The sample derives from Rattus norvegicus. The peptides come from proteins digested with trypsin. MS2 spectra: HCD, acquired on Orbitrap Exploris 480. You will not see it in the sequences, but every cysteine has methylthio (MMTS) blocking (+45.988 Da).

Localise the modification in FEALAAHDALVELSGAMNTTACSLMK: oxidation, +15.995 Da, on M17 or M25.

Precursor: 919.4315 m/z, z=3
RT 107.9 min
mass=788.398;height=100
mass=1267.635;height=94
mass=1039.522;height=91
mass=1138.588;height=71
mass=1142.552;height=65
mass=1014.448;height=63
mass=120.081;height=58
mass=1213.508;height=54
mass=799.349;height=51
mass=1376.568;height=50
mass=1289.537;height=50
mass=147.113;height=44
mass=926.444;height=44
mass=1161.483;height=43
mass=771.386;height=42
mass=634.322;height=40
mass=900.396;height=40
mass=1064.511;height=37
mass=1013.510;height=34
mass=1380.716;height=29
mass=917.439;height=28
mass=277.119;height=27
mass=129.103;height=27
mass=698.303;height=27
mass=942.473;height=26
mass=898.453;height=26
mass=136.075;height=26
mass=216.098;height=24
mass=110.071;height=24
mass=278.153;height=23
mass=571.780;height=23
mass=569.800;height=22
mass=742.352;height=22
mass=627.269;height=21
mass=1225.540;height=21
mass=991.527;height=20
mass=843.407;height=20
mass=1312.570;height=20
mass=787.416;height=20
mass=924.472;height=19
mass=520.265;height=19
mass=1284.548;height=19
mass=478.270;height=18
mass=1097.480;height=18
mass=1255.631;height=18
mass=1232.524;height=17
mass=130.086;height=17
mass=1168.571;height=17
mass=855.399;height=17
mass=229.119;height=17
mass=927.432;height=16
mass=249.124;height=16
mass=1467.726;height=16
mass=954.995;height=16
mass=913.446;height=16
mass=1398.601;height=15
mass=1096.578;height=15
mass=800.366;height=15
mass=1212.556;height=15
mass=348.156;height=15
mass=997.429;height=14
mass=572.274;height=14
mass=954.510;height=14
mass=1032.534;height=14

The fragment evidence, y7 at 799.349, y8 at 900.396 and y9 at 1014.448, agrees with M17 but not with M25. FEALAAHDALVELSGAM[Oxidation]NTTACSLMK, modified at M17.

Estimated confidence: confident, 99%
Annotation: y1 = 147.113, y2 = 278.153, y4 = 478.270, y5 = 627.269, y6 = 698.303, y7 = 799.349, y8 = 900.396, y9 = 1014.448, y10 = 1161.483, y11 = 1232.524, y12 = 1289.537, y13 = 1376.568, b2 = 277.119, b3 = 348.156, b8 = 855.399, b9 = 926.444, b10 = 1039.522, b10²⁺ = 520.265, b11 = 1138.588, b11²⁺ = 569.800, b12 = 1267.635, b12²⁺ = 634.322, b13 = 1380.716, y1-H2O = 129.103, y1-NH3 = 130.086, y10-CH4SO = 1097.480, y12-CH4SO = 1225.540, y13-CH4SO = 1312.570, a2 = 249.124, NT internal = 216.098, VE internal = 229.119, imm. H = 110.071, imm. F = 120.081